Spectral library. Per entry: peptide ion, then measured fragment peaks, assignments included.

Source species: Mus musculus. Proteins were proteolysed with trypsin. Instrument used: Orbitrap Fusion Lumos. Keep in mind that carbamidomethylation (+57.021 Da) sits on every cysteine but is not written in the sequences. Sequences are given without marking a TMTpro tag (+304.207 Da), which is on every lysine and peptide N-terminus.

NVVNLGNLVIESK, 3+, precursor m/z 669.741
110.0708=1743
120.0803=4065
136.0751=2312
159.0911=1219
169.0966=585
175.1184=1175
200.1386=800 (internal NL-CO)
215.1383=852 (internal IE-CO)
228.1336=1157 (internal NL)
230.1694=2974
243.1331=858 (internal IE)
285.1548=1443 (internal NLG)
305.2136=3418 (intact tag)
309.2007=1853
323.2239=1343
376.2506=710
388.2870=1052
399.1989=621 (internal NLGN)
404.2817=812
416.2145=881
418.2975=2271
419.2566=1367 (b1)
434.2556=591
451.2762=1765
451.3189=8550 (y1)
473.2349=867
490.3304=794 (a2)
505.3290=714
508.2972=784
508.3401=1163
518.3246=4241 (b2)
538.3510=4670 (y2)
548.3715=799
564.4024=991
580.3615=681
617.3930=5156 (b3)
667.3932=3562 (y3)
698.3323=700
731.4352=10000 (b4)
780.4769=5083 (y4)
789.3391=624
797.3979=919
844.5190=3389 (b5)
845.4663=770
852.4437=1148
866.4191=1201
879.5443=1035 (y5)
884.4299=1633
901.5401=1238 (b6)
923.4799=601
958.5497=600
998.5529=692 (b7-NH3)
1015.5818=3738 (b7)
1017.5602=1288
1052.5220=634
1053.5306=963
1128.6674=5156 (b8)
1174.6840=1403
1178.5504=1376
1180.6328=6309
1181.5612=4929
1224.6688=786
1337.7524=2651
1338.6875=2759
Match confidence: 99%